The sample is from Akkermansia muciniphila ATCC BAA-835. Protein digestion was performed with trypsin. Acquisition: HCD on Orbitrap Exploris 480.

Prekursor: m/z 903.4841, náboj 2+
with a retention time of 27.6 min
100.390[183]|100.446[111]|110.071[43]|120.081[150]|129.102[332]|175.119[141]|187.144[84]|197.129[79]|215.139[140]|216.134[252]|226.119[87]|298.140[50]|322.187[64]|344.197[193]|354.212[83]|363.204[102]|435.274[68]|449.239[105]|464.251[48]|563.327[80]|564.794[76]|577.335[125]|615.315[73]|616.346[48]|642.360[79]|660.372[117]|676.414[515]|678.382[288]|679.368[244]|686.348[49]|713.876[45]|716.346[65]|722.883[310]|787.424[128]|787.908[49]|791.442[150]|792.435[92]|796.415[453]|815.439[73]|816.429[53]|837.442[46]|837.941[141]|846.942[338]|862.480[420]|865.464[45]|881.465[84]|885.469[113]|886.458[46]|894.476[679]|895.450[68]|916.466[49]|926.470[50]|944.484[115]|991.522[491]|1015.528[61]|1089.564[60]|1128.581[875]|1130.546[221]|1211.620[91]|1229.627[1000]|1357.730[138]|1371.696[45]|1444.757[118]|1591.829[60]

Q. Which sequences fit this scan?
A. ITFSKTHEADLQLFR (prob. 0.99)

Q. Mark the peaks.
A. y10 at 1229.63; y9 at 1128.58; parent-H2O++ at 894.48; y5 at 676.41; y8 at 991.52; y13++ at 796.42; y7 at 862.48; y14++ at 846.94; y12++ at 722.88; b6 at 678.38; int. SK at 216.13; y11++ at 679.37; b10 at 1130.55; b3-H2O at 344.20; y6 at 791.44; immonium F at 120.08; y14-H2O++ at 837.94; y1 at 175.12; b2 at 215.14; y11 at 1357.73; b5 at 577.34; y12 at 1444.76; b6-H2O at 660.37; b8 at 944.48; b4 at 449.24; int. FSK at 363.20; y10-H2O at 1211.62; a2 at 187.14; y4 at 563.33; b2-H2O at 197.13; y9++ at 564.79; b7 at 815.44; y10++ at 615.32; y3 at 435.27; y2 at 322.19; b9 at 1015.53; y13 at 1591.83; b14++ at 816.43; b8-H2O at 926.47; y13-NH3++ at 787.91; b12++ at 686.35; int. TFSK at 464.25; y12-H2O++ at 713.88; b12 at 1371.70; immonium H at 110.07

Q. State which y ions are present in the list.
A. y1, y2, y3, y4, y5, y6, y7, y8, y9, y10, y11, y12, y13 and y14.

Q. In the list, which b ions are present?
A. b2, b4, b5, b6, b7, b8, b9, b10, b12 and b14.